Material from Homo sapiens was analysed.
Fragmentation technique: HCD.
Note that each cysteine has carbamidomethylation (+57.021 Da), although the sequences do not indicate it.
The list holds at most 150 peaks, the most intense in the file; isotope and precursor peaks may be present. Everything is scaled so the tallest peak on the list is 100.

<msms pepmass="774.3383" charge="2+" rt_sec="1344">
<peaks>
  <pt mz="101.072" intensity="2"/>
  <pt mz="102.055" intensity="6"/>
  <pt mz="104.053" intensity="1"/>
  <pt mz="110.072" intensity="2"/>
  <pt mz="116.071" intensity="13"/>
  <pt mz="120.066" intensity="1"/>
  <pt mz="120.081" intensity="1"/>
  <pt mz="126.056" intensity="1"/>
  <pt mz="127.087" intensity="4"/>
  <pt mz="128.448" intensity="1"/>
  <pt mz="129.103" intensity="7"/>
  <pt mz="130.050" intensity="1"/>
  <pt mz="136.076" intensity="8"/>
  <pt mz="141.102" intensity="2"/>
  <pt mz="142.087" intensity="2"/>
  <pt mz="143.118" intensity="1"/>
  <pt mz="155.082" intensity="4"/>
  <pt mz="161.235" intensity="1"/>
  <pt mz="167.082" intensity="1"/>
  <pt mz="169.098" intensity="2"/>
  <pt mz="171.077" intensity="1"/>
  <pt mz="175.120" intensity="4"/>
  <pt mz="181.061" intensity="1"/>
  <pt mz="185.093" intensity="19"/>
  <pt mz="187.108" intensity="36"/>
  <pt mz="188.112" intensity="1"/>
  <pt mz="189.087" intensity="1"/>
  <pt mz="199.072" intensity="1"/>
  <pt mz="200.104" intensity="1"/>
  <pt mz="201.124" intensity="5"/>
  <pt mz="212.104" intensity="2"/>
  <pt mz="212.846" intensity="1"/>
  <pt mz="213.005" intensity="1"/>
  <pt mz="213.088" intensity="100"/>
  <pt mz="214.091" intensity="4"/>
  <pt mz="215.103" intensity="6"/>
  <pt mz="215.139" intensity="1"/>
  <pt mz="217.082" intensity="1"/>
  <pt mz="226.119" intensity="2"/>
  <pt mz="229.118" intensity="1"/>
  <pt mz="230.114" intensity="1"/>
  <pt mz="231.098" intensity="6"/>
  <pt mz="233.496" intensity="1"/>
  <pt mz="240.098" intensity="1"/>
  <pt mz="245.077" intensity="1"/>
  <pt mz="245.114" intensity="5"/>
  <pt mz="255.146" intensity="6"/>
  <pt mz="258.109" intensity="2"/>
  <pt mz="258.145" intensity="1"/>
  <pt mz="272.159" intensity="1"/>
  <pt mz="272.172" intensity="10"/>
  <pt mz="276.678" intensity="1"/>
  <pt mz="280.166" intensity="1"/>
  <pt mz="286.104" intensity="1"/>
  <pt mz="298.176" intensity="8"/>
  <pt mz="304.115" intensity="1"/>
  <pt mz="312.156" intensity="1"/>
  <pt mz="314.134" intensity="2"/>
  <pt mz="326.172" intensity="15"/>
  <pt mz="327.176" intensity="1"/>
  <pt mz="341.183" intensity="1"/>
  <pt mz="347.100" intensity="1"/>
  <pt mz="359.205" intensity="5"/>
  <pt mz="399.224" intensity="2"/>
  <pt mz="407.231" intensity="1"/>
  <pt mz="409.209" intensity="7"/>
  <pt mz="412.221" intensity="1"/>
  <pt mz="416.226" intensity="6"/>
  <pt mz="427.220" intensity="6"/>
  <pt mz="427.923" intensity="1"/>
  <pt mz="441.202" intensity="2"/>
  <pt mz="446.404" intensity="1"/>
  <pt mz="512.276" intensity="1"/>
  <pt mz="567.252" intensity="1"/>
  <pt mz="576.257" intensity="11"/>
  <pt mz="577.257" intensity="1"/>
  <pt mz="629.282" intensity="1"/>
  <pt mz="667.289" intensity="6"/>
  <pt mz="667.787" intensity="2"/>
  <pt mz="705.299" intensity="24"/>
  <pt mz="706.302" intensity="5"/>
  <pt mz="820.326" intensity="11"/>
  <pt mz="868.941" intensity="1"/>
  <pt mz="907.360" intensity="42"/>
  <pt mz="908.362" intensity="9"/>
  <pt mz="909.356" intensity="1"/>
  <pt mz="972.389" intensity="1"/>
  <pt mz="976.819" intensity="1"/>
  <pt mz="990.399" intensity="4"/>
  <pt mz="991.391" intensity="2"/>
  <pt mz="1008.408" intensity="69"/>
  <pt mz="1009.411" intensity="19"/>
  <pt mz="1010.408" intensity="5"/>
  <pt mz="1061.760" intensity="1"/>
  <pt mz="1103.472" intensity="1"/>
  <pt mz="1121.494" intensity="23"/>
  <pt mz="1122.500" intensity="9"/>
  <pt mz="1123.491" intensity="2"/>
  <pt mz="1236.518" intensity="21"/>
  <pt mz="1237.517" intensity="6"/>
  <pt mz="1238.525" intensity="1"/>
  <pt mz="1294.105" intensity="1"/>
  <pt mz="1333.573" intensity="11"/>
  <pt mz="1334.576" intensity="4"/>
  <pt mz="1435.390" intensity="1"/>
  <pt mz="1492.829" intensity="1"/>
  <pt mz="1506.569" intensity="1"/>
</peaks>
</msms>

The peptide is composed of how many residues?
It has 14 residues.

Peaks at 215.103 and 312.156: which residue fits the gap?
The difference is 97.053, which corresponds to proline (P), residue mass 97.053.

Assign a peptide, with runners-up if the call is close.
DVPDITSDECGSPR
Match probability: 0.99

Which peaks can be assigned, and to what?
y1 175.120, y2 272.172, y3 359.205, y4 416.226, y5 576.257, y6 705.299, y7 820.326, y8 907.360, y9 1008.408, y10 1121.494, y11 1236.518, y12 1333.573, y12++ 667.289, b2 215.103, b3 312.156, y2-NH3 255.146, y9-H2O 990.399, y10-H2O 1103.472, a2 187.108, internal SP-H2O 167.082, internal TS-H2O 171.077, internal SP 185.093, internal TS 189.087, internal DI-CO 201.124, internal PD 213.088, internal IT 215.139, internal DE-CO 217.082, internal DI 229.118, internal DE 245.077, internal TSD-H2O 286.104, internal TSD 304.115, internal PDI 326.172, internal ECG 347.100, internal PDIT 427.220, internal PDITSD 629.282, imm E 102.055, a2 isotope 188.112, internal PD isotope 214.091, internal PDI isotope 327.176, y5 isotope 577.257, y12++ isotope 667.787, y6 isotope 706.302, y8 isotope 908.362, y9 isotope 1009.411, y9 2nd isotope 1010.408, y10 isotope 1122.500, y11 isotope 1237.517, y11 2nd isotope 1238.525, y12 isotope 1334.576

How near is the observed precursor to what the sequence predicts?
Calc. m/z 774.3358, error +3.3 ppm.

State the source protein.
E3 ubiquitin-protein ligase RNF19B (RNF19B, Q6ZMZ0), residues 676 to 689.